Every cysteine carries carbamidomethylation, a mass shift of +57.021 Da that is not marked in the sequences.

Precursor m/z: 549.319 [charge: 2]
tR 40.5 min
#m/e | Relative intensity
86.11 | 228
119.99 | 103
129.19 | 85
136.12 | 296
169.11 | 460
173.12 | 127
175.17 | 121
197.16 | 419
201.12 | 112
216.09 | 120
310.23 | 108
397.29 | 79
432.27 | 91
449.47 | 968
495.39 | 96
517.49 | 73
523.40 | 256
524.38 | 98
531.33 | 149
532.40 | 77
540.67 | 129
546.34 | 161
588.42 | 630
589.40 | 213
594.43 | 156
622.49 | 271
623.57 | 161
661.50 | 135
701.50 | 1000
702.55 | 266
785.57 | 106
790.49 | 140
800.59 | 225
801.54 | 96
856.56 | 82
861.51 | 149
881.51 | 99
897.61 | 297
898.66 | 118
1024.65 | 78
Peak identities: 175.17 -> y1 +R | 432.27 -> y3 +QE | 531.33 -> y4 +V | 588.42 -> y5 +G | 701.50 -> y6 +L | 800.59 -> y7 +V | 897.61 -> y8 +P | 449.47 -> y8++ | 201.12 -> b2 +LS | 397.29 -> b4 +PV | 173.12 -> a2 | 540.67 -> p-H2O++ | 589.40 -> y5 isotope | 702.55 -> y6 isotope | 801.54 -> y7 isotope | 898.66 -> y8 isotope
Peptide: LSPVLGVQER
Confidence: very strong
PTMs: none
Calculated mass: 1096.6241 Da
Intensity explained: 54%
Bond coverage: 7 of 9
Neutral mass: 1096.623 Da
Order taken from the database: L1-S2, Q8-E9

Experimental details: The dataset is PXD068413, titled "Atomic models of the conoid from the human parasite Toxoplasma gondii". The biological material was derived from Toxoplasma gondii. Cleaved with trypsin. Source instrument: Orbitrap Eclipse. MS2 resolution: low (0.5 m/z tolerance).